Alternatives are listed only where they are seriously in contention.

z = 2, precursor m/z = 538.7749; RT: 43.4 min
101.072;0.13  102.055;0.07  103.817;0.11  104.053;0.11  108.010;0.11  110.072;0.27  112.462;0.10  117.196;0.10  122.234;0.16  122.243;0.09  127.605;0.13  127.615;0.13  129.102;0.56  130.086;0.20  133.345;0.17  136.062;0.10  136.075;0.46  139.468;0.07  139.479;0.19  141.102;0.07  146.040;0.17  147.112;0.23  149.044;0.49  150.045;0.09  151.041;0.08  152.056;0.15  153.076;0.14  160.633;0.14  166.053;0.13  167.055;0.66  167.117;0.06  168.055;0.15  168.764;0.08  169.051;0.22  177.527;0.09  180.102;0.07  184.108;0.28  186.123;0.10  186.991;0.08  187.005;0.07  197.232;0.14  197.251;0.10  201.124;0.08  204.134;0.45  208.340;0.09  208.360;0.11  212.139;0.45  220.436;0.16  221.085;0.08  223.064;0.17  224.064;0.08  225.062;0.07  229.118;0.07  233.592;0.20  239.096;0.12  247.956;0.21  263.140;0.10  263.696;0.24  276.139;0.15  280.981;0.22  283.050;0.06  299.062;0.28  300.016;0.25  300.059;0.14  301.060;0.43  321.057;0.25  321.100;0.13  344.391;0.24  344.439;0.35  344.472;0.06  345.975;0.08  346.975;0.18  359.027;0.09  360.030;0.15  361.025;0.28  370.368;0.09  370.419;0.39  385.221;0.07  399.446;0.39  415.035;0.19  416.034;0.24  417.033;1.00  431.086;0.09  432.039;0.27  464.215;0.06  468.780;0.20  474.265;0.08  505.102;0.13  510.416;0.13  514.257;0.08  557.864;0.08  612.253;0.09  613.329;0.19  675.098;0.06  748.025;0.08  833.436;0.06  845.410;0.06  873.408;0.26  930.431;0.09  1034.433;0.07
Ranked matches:
1. RLDEVMEGK (confidence 0.65)
2. none of these (confidence 0.35)
Measured neutral mass: 1075.535 Da
Peak assignments: imm. E (102.06); imm. M (104.05); y1-H2O+ (129.10); y1-NH3+ (130.09); y1+ (147.11); y2-H2O+ (186.12); y2+ (204.13); b3+ (385.22); y4+ (464.22); b4+ (514.26); b5+ (613.33); a7+ (845.41); b7+ (873.41); b8+ (930.43)

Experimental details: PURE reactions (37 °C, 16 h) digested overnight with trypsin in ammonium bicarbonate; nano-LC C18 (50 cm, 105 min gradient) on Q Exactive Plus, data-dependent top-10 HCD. Sample conditions: material: cell-free expression reaction (PURE system); time: 16 h at 37 °C; extract: tryptic digest. The protein sample was treated with trypsin for digestion.